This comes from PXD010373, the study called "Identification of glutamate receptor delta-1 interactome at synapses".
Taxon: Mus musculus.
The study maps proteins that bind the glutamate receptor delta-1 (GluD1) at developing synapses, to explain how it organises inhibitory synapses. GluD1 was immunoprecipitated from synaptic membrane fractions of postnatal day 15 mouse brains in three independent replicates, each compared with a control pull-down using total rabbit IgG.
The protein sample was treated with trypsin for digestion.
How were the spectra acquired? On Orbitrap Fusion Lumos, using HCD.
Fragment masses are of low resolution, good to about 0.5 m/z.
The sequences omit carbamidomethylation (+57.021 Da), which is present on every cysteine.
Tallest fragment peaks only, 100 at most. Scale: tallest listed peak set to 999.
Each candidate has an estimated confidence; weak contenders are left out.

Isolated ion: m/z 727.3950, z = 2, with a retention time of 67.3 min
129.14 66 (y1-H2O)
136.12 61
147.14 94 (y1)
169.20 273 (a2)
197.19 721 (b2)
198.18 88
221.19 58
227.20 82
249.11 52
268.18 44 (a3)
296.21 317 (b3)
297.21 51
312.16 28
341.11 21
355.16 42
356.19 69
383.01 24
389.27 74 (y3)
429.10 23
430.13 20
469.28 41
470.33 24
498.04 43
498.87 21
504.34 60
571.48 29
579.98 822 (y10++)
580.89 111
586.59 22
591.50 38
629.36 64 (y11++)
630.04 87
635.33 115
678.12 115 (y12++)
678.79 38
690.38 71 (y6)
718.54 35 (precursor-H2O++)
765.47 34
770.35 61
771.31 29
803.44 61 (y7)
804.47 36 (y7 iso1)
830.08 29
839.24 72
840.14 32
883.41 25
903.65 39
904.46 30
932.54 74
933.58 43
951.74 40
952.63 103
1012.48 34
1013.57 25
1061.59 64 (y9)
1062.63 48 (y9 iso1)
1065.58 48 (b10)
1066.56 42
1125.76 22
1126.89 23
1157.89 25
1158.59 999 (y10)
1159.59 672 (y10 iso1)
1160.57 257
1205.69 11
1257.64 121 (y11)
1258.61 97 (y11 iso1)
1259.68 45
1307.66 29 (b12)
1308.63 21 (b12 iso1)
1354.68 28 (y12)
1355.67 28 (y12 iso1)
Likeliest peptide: VPVPEEISVDLEK (confidence 0.99)
Matched intensity: 68% | Bond coverage: 8 of 12 | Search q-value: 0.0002 | From protein: Rho guanine nucleotide exchange factor 12 (Arhgef12, Q8R4H2) | Observed mass: 1452.775 Da | Residues the ladder does not order: S8-D10, L11-E12